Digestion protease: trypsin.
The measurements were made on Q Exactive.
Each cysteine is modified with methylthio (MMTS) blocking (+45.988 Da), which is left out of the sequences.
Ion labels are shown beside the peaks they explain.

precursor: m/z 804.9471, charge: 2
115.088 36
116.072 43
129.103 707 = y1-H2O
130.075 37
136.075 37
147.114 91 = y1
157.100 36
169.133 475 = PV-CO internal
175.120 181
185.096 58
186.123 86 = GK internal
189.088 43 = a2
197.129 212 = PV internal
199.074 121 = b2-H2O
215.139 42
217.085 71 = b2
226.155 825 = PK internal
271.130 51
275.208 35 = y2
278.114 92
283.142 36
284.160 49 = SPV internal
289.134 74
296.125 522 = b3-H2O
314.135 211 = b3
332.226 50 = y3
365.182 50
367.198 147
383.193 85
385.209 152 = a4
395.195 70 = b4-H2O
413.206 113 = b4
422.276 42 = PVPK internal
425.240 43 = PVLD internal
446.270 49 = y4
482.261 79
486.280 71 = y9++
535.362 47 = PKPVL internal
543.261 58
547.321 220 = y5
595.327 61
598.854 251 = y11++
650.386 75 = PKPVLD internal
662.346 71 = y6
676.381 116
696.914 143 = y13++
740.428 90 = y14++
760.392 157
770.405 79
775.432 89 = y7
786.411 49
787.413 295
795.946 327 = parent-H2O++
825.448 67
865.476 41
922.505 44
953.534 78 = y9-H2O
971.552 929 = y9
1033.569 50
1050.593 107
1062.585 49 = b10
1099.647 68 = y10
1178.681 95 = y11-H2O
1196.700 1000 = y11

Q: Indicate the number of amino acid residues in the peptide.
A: The peptide is 15 residues long.

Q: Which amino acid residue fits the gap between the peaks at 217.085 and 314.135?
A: Peak-to-peak difference 97.050; matches proline (P), residue mass 97.053.

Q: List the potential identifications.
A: ESPVPKPVLDTNGKK
Estimated confidence: probable, 90%
Alternatives: none close

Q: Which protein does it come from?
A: Aspartic protease inhibitor 1 (Q41480), residues 33 to 47; the same sequence is also encoded elsewhere (other genes: 1).

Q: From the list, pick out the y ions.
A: y1, y2, y3, y4, y5, y6, y7, y9, y10, y11, y13 and y14.